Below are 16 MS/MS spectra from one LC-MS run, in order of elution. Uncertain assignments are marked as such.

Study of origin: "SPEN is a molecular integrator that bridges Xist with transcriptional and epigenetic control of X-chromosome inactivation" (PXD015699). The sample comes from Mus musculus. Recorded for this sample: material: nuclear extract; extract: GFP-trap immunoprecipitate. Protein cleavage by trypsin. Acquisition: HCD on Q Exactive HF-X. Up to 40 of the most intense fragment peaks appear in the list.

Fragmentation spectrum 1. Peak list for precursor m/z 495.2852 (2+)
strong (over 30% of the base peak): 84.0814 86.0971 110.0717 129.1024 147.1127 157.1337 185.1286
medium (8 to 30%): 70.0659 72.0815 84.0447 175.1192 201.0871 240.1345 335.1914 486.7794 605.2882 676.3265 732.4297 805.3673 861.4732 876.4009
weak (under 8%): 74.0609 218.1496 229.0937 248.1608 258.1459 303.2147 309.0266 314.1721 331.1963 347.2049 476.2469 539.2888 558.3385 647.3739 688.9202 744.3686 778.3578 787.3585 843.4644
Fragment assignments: [(147.1127, "y1 +K"), (248.1608, "y2 +T"), (335.1914, "y3 +S"), (732.4297, "y7"), (861.4732, "y8 +E"), (258.1459, "b2 +KE"), (843.4644, "b8"), (129.1024, "y1-18"), (240.1345, "b2-18"), (539.2888, "b5-17"), (486.7794, "precursor-17(2+)"), (72.0815, "imm(V)"), (74.0609, "imm(T)"), (84.0447, "imm(E-18)"), (84.0814, "imm(K-17)"), (86.0971, "imm(L/I)")]
Top hit: KEGLQVSTK (firm)
Mods: none
Formula: C42H76N12O15
Probably co-isolated: LAEAEETAR, charge 2, m/z 495.25; its peaks: y1 175.1192, b2 185.1286, b3 314.1721, y3 347.2049, y4 476.2469, y5 605.2882, y6 676.3265, y7 805.3673

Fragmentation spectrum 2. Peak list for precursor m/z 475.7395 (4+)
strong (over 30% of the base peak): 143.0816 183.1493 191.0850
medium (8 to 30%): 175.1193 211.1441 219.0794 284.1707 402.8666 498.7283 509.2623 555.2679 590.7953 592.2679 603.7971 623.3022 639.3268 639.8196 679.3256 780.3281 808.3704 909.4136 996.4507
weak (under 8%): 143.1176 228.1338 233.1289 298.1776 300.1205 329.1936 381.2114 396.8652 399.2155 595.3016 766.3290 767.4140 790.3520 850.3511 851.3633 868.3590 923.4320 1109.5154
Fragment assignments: [(175.1193, "y1 +R"), (509.2623, "y8(2+)"), (590.7953, "y9(2+) +Y"), (639.3268, "y10(2+) +P"), (399.2155, "b3 +RQN"), (623.3022, "b5 +SH")]
Top hit: RQNSHPYLADRHYSR (good)
Mods: none
Formula: C81H122N30O24

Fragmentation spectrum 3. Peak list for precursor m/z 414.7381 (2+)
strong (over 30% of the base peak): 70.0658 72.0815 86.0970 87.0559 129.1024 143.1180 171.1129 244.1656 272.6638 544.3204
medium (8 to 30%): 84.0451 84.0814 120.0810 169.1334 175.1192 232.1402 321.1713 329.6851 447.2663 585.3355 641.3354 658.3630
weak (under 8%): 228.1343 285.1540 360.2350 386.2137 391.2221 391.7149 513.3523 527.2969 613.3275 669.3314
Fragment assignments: [(175.1192, "y1 +R"), (232.1402, "y2 +G"), (544.3204, "y5 +QAI"), (272.6638, "y5(2+)"), (658.3630, "y6 +N"), (329.6851, "y6(2+)"), (171.1129, "b2 +AV"), (285.1540, "b3 +N"), (527.2969, "y5-17"), (641.3354, "y6-17"), (321.1713, "y6-17(2+)"), (143.1180, "a2"), (72.0815, "imm(V)"), (84.0451, "imm(Q-17)"), (86.0970, "imm(L/I)"), (87.0559, "imm(N)")]
Top hit: AVNQAIGR (good)
Mods: none
Formula: C34H61N13O11

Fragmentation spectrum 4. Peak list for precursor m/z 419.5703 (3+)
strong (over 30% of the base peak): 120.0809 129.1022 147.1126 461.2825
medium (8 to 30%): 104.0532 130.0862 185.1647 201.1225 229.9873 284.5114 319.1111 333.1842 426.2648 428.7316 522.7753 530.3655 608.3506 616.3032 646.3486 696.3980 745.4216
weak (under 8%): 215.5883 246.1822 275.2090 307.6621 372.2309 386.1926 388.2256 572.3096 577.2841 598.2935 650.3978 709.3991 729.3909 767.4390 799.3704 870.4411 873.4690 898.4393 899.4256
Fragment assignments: [(147.1126, "y1 +K"), (246.1822, "y2 +V"), (372.2309, "y6(2+)"), (522.7753, "y9(2+) +DAD"), (572.3096, "y10(2+) +V"), (898.4393, "b8"), (129.1022, "y1-18"), (130.0862, "y1-17"), (185.1647, "a2"), (870.4411, "a8")]
Top hit: LVDADNRNLVK (firm)
Mods: none
Formula: C53H93N17O18

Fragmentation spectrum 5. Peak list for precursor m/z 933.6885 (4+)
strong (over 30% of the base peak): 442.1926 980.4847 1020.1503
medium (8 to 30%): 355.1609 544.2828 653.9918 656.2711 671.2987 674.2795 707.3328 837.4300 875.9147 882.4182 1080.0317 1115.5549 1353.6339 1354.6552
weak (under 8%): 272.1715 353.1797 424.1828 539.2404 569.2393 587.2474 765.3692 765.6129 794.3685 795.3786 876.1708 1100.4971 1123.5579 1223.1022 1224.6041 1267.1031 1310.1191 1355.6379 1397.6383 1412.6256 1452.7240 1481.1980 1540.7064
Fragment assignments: [(272.1715, "y2 +PR"), (544.2828, "y5 +GSQ"), (837.4300, "y8 +GHV"), (1123.5579, "y11 +ASQ"), (1224.6041, "y12 +T"), (1353.6339, "y13 +E"), (1452.7240, "y14 +V"), (795.3786, "y15(2+) +H"), (882.4182, "y17(2+) +SS"), (980.4847, "y19(2+) +PV"), (653.9918, "y19(3+)"), (1080.0317, "y21(2+) +AQ"), (1115.5549, "y22(2+) +A"), (1223.1022, "y24(2+) +SQ"), (1310.1191, "y26(2+) +SS"), (1481.1980, "y30(2+)"), (1020.1503, "y31(3+) +P"), (587.2474, "b5"), (674.2795, "b6 +S"), (569.2393, "b5-18"), (656.2711, "b6-18"), (353.1797, "int SPPA"), (355.1609, "int PQE"), (442.1926, "int PQES"), (539.2404, "int PQESP")]
Top hit: MTPQESPPASSSSSQAAQPVSSHVETASQGHVGSQPR (good)
Mods: none
Formula: C152H243N49O59S

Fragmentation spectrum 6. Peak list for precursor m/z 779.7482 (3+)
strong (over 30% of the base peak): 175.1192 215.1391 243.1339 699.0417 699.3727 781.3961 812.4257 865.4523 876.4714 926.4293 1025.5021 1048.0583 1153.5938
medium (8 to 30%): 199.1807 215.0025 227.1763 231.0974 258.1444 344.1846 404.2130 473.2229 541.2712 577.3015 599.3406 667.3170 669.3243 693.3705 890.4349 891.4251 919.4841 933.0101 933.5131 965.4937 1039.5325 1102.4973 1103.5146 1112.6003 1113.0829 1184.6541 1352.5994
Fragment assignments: [(404.2130, "y3 +QEK"), (541.2712, "y4 +H"), (669.3243, "y5 +Q"), (926.4293, "y7 +EQ"), (1025.5021, "y8 +V"), (1153.5938, "y9 +K"), (577.3015, "y9(2+)"), (812.4257, "y13(2+)"), (876.4714, "y14(2+) +K"), (933.0101, "y15(2+) +L"), (1048.0583, "y17(2+) +TE"), (699.0417, "y17(3+)"), (243.1339, "b2 +IE"), (344.1846, "b3 +T"), (473.2229, "b4 +E"), (1184.6541, "b10"), (258.1444, "y2-18"), (1039.5325, "y17-17(2+)"), (215.1391, "a2"), (231.0974, "int ET"), (699.3727, "y17(3+) 13C"), (933.5131, "y15(2+) 13C")]
Top hit: IETELKEELVKVEQQHQEK (firm)
Mods: none
Formula: C101H169N27O36

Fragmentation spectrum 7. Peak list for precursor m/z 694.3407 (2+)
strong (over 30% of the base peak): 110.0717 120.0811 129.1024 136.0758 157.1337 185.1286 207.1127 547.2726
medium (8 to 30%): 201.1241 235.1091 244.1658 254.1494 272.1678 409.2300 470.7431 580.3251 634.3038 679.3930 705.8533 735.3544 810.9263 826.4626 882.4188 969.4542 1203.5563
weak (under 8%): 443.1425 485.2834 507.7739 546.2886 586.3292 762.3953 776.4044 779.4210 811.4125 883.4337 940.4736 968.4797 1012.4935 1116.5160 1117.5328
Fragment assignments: [(547.2726, "y5"), (634.3038, "y6 +S"), (735.3544, "y7 +T"), (882.4188, "y8 +F"), (969.4542, "y9 +S"), (1116.5160, "y10 +F"), (1203.5563, "y11 +S"), (185.1286, "b2 +LA"), (129.1024, "y1-18"), (254.1494, "b3-18"), (157.1337, "a2"), (244.1658, "a3"), (207.1127, "int SF-28"), (235.1091, "int SF"), (120.0811, "imm(F)")]
Top hit: LASFSFTSPSESK (firm)
Mods: none
Formula: C62H94N14O22

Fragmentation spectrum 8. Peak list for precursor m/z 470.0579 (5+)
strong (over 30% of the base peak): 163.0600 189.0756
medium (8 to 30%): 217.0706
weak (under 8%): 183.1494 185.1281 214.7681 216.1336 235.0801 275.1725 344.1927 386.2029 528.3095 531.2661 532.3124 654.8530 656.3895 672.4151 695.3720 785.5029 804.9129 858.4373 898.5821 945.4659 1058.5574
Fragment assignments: [(275.1725, "y2 +QK"), (532.3124, "y4 +KE"), (695.3720, "y5 +Y"), (858.4373, "y6 +Y"), (945.4659, "y7 +S"), (1058.5574, "y8 +L"), (654.8530, "y10(2+) +HL"), (804.9129, "y12(2+) +WN"), (185.1281, "b2 +AL"), (528.3095, "b5 +SKQ"), (386.2029, "y3-18")]
Top hit: ALSKQPLWNHLLSYYKEQK (good)
Mods: none
Formula: C110H168N28O29

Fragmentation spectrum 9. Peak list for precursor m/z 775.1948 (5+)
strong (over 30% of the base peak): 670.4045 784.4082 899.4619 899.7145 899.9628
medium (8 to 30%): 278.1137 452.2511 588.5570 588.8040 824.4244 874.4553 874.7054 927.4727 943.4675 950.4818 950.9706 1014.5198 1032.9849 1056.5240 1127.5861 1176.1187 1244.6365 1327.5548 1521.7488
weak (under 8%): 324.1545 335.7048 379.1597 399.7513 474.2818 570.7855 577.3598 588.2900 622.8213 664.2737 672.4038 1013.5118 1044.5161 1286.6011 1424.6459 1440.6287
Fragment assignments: [(474.2818, "y3 +WIR"), (670.4045, "y5 +PV"), (335.7048, "y5(2+)"), (399.7513, "y6(2+) +K"), (577.3598, "y9(2+) +ELL"), (899.9628, "y14(2+)"), (950.4818, "y15(2+) +T"), (1014.5198, "y16(2+) +K"), (1127.5861, "y18(2+) +PE"), (1176.1187, "y19(2+) +P"), (784.4082, "y19(3+)"), (278.1137, "b2 +NY"), (379.1597, "b3 +T"), (1521.7488, "b13"), (1424.6459, "b24(2+)"), (1286.6011, "b22-18(2+)"), (324.1545, "int PPE"), (452.2511, "int PPEK")]
Top hit: NYTSIKEKEAEEVPPEKTEEEEEELLKPVWIR (good)
Mods: none
Formula: C172H271N41O60

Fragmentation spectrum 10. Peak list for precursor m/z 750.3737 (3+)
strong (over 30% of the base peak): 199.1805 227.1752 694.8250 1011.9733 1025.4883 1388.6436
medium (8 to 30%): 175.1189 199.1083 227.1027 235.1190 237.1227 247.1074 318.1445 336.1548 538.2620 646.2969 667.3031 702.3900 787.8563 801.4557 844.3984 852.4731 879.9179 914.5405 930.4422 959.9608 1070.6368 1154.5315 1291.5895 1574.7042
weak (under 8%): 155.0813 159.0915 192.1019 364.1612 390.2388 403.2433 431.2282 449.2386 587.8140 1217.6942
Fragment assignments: [(538.2620, "y4"), (667.3031, "y5 +E"), (1025.4883, "y9"), (1154.5315, "y10 +E"), (1291.5895, "y11 +H"), (646.2969, "y11(2+)"), (1388.6436, "y12 +P"), (694.8250, "y12(2+)"), (1574.7042, "y14 +GE"), (787.8563, "y14(2+)"), (844.3984, "y15(2+) +L"), (879.9179, "y16(2+) +A"), (930.4422, "y17(2+) +T"), (1011.9733, "y18(2+) +Y"), (227.1752, "b2 +II"), (390.2388, "b3 +Y"), (199.1805, "a2"), (199.1083, "int EP-28"), (227.1027, "int EP"), (235.1190, "int PH"), (318.1445, "int YTA-18"), (336.1548, "int YTA"), (364.1612, "int EPH"), (449.2386, "int IYTA")]
Top hit: IIYTALGEPHEGSTLESFRE (firm)
Mods: none
Formula: C100H153N25O34

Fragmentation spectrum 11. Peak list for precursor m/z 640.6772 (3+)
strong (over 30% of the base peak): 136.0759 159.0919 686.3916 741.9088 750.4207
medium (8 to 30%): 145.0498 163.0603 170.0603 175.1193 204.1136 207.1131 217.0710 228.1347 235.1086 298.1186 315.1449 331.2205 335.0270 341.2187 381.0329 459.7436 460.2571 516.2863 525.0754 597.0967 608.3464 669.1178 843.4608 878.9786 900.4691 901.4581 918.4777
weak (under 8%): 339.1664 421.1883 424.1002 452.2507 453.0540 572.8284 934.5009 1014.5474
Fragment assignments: [(175.1193, "y1 +R"), (331.2205, "y2 +R"), (918.4777, "y7"), (459.7436, "y7(2+)"), (516.2863, "y8(2+) +L"), (572.8284, "y9(2+) +L"), (608.3464, "y10(2+) +A"), (686.3916, "y12(2+) +GV"), (750.4207, "y13(2+) +Q"), (843.4608, "y14(2+) +W"), (878.9786, "y15(2+) +A"), (235.1086, "b2 +YA"), (421.1883, "b3 +W"), (900.4691, "y7-18"), (901.4581, "y7-17"), (1014.5474, "y8-17"), (741.9088, "y13-17(2+)"), (207.1131, "a2"), (228.1347, "int GVA"), (315.1449, "int WQ"), (341.2187, "int GVAL"), (136.0759, "imm(Y)"), (159.0919, "imm(W)")]
Top hit: YAWQGVALLPFVDERR (firm)
Mods: none
Formula: C90H134N24O23

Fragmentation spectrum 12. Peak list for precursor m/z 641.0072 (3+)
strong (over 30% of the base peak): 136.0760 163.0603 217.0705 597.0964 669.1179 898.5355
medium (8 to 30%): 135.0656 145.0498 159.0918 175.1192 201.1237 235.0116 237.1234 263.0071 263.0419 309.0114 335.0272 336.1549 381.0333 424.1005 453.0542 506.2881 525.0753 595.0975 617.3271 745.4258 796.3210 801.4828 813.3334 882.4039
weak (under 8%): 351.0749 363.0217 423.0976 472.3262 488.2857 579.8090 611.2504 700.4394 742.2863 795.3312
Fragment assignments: [(175.1192, "y1 +R"), (472.3262, "y4 +IAI"), (700.4394, "y6 +VE"), (801.4828, "y7 +T"), (898.5355, "y8 +P"), (336.1549, "b3 +TYA"), (813.3334, "b7"), (795.3312, "b7-18"), (796.3210, "b7-17"), (237.1234, "a2"), (136.0760, "imm(Y)")]
Top hit: TYAFSENPLPTVEIAIR (good)
Mods: none
Formula: C88H137N21O27

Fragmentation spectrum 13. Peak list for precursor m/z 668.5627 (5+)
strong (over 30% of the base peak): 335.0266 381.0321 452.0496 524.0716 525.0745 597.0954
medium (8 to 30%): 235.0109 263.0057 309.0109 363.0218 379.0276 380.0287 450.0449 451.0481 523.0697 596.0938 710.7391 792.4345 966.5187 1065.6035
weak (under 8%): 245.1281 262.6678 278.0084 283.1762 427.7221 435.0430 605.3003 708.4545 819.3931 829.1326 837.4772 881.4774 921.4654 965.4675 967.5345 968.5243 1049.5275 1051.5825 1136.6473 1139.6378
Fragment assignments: [(262.6678, "y4(2+)"), (708.4545, "y6 +LA"), (966.5187, "y8 +EE"), (1136.6473, "y10 +GL"), (1065.6035, "y19(2+)"), (710.7391, "y19(3+)"), (965.4675, "b8"), (605.3003, "b10(2+) +PF"), (819.3931, "b7-18")]
Top hit: HKDLVEDQPFPGLLRTENLGLEELAHVLR (tentative)

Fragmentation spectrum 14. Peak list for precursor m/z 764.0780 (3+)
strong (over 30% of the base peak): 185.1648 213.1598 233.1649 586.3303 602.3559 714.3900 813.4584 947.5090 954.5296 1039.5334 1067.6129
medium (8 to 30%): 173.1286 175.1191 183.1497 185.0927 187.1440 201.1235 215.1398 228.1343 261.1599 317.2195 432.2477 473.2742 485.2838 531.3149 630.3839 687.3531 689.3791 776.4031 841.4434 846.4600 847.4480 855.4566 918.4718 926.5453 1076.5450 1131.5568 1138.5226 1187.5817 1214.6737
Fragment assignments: [(317.2195, "y3 +VAK"), (432.2477, "y4 +D"), (531.3149, "y5 +V"), (630.3839, "y6 +V"), (846.4600, "y8 +SE"), (947.5090, "y9 +T"), (1076.5450, "y10 +E"), (1039.5334, "y18(2+)"), (213.1598, "b2 +IV"), (841.4434, "b7"), (954.5296, "b8 +L"), (1067.6129, "b9 +L"), (1214.6737, "b10 +F"), (201.1235, "y2-17"), (185.1648, "a2")]
Top hit: IVVDERELLFETSEVVDVAK (firm)
Mods: none
Formula: C102H168N24O35

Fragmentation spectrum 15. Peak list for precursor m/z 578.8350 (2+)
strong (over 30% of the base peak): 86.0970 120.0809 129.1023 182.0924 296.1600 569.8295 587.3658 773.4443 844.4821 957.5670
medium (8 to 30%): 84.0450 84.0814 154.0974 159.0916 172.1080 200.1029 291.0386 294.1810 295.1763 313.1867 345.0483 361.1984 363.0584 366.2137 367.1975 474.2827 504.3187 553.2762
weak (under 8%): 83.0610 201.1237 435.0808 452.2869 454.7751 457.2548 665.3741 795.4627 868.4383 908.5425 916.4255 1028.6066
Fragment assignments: [(361.1984, "y2 +WR"), (474.2827, "y3 +L"), (587.3658, "y4 +L"), (773.4443, "y5 +W"), (844.4821, "y6 +A"), (957.5670, "y7 +L"), (1028.6066, "y8 +A"), (200.1029, "b2 +QA"), (313.1867, "b3 +L"), (457.2548, "y3-17"), (182.0924, "b2-18"), (295.1763, "b3-18"), (296.1600, "b3-17"), (366.2137, "b4-18"), (367.1975, "b4-17"), (553.2762, "b5-17"), (665.3741, "b6-18"), (172.1080, "a2"), (569.8295, "precursor-18(2+)"), (84.0450, "imm(Q-17)"), (86.0970, "imm(L/I)"), (159.0916, "imm(W)")]
Top hit: QALAWLLWR (firm)
Mods: none
Formula: C57H85N15O11

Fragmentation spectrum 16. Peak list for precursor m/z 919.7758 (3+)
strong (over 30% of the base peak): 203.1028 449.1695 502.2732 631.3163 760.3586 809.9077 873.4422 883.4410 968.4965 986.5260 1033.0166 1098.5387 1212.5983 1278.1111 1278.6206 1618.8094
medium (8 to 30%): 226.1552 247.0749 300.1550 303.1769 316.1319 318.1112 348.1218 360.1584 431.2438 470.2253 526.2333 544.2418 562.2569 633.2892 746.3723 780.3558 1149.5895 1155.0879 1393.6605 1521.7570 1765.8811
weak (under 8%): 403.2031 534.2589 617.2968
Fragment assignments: [(303.1769, "y2 +QR"), (502.2732, "y4 +AQ"), (631.3163, "y5 +E"), (760.3586, "y6 +E"), (873.4422, "y7 +L"), (986.5260, "y8 +L"), (1149.5895, "y9 +Y"), (1393.6605, "y11 +DE"), (1521.7570, "y12 +K"), (1618.8094, "y13 +P"), (809.9077, "y13(2+)"), (1765.8811, "y14 +F"), (883.4410, "y14(2+)"), (968.4965, "y16(2+) +GI"), (1033.0166, "y17(2+) +E"), (1098.5387, "y18(2+) +M"), (1155.0879, "y19(2+) +L"), (1212.5983, "y20(2+) +D"), (1278.1111, "y21(2+) +M"), (203.1028, "b2 +TT"), (449.1695, "b4 +MD"), (562.2569, "b5 +L"), (316.1319, "b3-18"), (544.2418, "b5-18"), (534.2589, "a5"), (226.1552, "int PK"), (247.0749, "int MD"), (300.1550, "int EGI"), (318.1112, "int MEG"), (348.1218, "int TMD"), (360.1584, "int MDL"), (470.2253, "int PKDE"), (633.2892, "int PKDEY"), (746.3723, "int PKDEYL"), (1278.6206, "y21(2+) 13C")]
Top hit: TTMDLMEGIFPKDEYLLEEAQQR (firm)
Mods: none
Formula: C120H189N29O41S2